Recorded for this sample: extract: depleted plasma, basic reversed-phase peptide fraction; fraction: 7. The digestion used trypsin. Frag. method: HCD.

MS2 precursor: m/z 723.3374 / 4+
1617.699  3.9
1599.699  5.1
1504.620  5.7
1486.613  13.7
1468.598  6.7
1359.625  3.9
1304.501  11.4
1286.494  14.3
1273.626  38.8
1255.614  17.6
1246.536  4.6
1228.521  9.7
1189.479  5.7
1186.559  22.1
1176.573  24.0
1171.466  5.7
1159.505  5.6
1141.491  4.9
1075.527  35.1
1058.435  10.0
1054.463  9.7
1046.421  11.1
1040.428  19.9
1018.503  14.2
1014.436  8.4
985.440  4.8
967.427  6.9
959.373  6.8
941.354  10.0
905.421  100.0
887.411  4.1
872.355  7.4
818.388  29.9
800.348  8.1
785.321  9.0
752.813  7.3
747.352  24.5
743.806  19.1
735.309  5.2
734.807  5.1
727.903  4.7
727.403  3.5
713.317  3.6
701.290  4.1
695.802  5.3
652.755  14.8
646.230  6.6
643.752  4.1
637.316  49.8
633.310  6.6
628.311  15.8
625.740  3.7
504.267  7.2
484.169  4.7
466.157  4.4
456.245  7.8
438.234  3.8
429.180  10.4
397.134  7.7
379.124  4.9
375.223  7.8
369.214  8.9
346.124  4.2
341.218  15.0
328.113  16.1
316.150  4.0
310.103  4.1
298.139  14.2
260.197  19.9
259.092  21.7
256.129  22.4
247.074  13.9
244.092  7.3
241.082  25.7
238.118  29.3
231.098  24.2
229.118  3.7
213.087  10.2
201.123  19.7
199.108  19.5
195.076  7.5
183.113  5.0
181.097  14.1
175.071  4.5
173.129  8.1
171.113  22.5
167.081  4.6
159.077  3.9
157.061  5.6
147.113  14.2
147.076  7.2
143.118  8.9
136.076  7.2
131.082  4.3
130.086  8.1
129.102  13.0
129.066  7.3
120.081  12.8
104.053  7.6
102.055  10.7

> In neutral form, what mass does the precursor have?
2889.320 Da. Working: subtract the proton mass 1.00728 from the m/z, then multiply by 4.

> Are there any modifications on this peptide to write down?
The answer is no.

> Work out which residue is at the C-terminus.
K (lysine).

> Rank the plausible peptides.
EESSSGSSHAVMDISLPTGISANEEDLK (prob. 99%)

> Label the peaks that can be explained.
m/z 147.11: y1
m/z 260.20: y2
m/z 375.22: y3
m/z 504.27: y4
m/z 633.31: y5
m/z 747.35: y6
m/z 818.39: y7
m/z 905.42: y8
m/z 1018.50: y9
m/z 1075.53: y10
m/z 1176.57: y11
m/z 1273.63: y12
m/z 637.32: y12++
m/z 259.09: b2
m/z 346.12: b3
m/z 959.37: b10
m/z 1058.44: b11
m/z 1189.48: b12
m/z 1304.50: b13
m/z 652.76: b13++
m/z 1504.62: b15
m/z 752.81: b15++
m/z 1617.70: b16
m/z 129.10: y1-H2O
m/z 130.09: y1-NH3
m/z 887.41: y8-H2O
m/z 1255.61: y12-H2O
m/z 628.31: y12-H2O++
m/z 241.08: b2-H2O
m/z 328.11: b3-H2O
m/z 646.23: b7-H2O
m/z 941.35: b10-H2O
m/z 1040.43: b11-H2O
m/z 1171.47: b12-H2O
m/z 1286.49: b13-H2O
m/z 643.75: b13-H2O++
m/z 1486.61: b15-H2O
m/z 743.81: b15-H2O++
m/z 1599.70: b16-H2O
m/z 800.35: b16-H2O++
m/z 102.06: a1
m/z 231.10: a2
m/z 131.08: int(TG-CO)
m/z 143.12: int(AV-CO)
m/z 147.08: int(SS-CO)
m/z 157.06: int(SS-H2O)
m/z 159.08: int(TG)
m/z 171.11: int(AV)
m/z 173.13: int(IS-CO)
m/z 175.07: int(SS)
m/z 181.10: int(PT-H2O)
m/z 183.11: int(IS-H2O)
m/z 199.11: int(PT)
m/z 201.12: int(IS)
m/z 229.12: int(DI)
m/z 238.12: int(PTG-H2O)
m/z 244.09: int(NE)
m/z 247.07: int(MD)
m/z 256.13: int(PTG)
m/z 298.14: int(DIS-H2O)
m/z 316.15: int(DIS)
m/z 369.21: int(LPTG)
m/z 456.25: int(PTGIS)
m/z 104.05: imm(M)

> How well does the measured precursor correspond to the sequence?
Calculation gives m/z 723.3369, hence an error of +0.7 ppm.

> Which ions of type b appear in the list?
b2, b3, b10, b11, b12, b13, b15 and b16.

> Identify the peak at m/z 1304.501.
The annotation at m/z 1304.501 is b13, which stands for the first 13 residues (EESSSGSSHAVMD), charge 1+.